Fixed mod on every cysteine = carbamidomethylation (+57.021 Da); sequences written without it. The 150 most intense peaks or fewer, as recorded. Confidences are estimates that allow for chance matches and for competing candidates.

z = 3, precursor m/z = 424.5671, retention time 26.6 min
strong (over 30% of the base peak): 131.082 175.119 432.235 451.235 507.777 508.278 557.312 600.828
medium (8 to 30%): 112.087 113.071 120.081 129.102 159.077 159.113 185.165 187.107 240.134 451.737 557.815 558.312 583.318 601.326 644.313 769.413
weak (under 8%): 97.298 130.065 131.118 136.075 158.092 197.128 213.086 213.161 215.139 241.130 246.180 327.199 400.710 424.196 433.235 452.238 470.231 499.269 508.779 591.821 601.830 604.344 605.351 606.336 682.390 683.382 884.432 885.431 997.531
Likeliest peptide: ASVITRPDWAR [near certain]
Modifications: none
Chemical formula: C56H90N18O16
Precursor error: +1.0 ppm
Observed mass: 1270.679 Da
Order not fixed by the main ion series: P7-D8, W9-A10
Ion assignments: {"175.119": "y1 +R", "432.235": "y3 +WA", "644.313": "y5 +PD", "400.710": "y6^2 +R", "451.235": "y7^2 +T", "507.777": "y8^2 +I", "557.312": "y9^2 +V", "600.828": "y10^2 +S", "159.077": "b2 +AS", "158.092": "y1-NH3", "884.432": "y7-NH3", "499.269": "y8-NH3^2", "591.821": "y10-H2O^2", "240.134": "b3-H2O", "131.082": "a2", "159.113": "internal SV-CO", "185.165": "internal VI-CO", "187.107": "internal SV", "197.128": "internal IT-H2O", "213.086": "internal PD", "213.161": "internal VI", "215.139": "internal IT", "112.087": "imm(R-NH3)", "433.235": "y3 M+1", "451.737": "y7^2 M+1", "452.238": "y7^2 M+2", "508.278": "y8^2 M+1", "508.779": "y8^2 M+2", "557.815": "y9^2 M+1", "558.312": "y9^2 M+2", "601.326": "y10^2 M+1", "601.830": "y10^2 M+2"}

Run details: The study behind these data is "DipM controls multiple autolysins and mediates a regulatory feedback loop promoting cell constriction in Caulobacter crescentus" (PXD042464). The sample material stems from Caulobacter vibrioides. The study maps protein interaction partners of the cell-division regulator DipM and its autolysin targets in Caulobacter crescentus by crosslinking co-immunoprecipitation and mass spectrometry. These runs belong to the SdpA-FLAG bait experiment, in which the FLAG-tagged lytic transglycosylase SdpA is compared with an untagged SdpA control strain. The sample: strain: NA1000 derivative; material: cells; extract: anti-FLAG co-immunoprecipitation after formaldehyde crosslinking. Protein digestion was performed with trypsin. Setup: Q Exactive Plus, HCD.